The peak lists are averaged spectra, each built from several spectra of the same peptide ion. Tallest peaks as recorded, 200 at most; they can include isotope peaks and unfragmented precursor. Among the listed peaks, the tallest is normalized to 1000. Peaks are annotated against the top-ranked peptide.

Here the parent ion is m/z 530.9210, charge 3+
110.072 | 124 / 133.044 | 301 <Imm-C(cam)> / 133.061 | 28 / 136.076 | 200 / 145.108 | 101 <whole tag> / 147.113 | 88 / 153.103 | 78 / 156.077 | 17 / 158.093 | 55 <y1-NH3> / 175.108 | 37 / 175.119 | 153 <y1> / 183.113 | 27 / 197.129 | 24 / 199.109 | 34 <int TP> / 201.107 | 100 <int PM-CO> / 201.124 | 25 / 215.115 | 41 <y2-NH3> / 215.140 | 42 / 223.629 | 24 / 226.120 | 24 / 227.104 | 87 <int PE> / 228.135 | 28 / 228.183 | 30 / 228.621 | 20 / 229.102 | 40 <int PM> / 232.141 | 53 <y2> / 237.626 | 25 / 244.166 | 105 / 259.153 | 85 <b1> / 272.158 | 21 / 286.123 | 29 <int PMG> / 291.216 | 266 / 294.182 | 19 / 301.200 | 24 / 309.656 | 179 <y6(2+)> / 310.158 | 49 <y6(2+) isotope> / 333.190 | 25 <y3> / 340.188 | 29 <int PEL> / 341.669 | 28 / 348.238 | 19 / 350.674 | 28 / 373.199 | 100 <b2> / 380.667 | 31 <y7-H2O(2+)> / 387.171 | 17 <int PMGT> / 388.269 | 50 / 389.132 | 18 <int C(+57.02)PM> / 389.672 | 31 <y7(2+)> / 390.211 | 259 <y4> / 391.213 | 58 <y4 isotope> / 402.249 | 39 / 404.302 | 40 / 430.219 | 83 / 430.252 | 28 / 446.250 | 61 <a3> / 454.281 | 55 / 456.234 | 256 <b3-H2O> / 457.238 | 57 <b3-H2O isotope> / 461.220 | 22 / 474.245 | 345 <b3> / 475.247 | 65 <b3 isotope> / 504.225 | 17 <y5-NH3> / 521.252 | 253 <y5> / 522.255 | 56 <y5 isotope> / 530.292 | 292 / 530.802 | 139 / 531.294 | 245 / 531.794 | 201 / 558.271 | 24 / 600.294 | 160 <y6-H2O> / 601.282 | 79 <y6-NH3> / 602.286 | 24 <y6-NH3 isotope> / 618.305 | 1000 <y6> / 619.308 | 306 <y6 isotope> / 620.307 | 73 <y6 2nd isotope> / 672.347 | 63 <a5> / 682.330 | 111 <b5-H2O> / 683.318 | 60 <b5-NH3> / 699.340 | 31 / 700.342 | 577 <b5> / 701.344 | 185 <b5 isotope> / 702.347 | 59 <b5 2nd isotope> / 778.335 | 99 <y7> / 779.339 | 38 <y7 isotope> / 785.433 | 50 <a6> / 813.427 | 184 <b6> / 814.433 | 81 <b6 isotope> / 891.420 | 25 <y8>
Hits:
1. (+144.10)-NNTPELC(+57.02)PMGTGR, probability 99%
Modifications: an iTRAQ 4-plex tag on the N-terminus and carbamidomethylation on C7; Elemental formula: C61[13C]3H107N20[15N]O22S2; Calculated mass: 1589.7412 Da; Explained intensity: 70%; Order not shown by the fragments: P4-E5

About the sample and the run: The sample originates from Plasmodium falciparum. Fragmentation was done with HCD.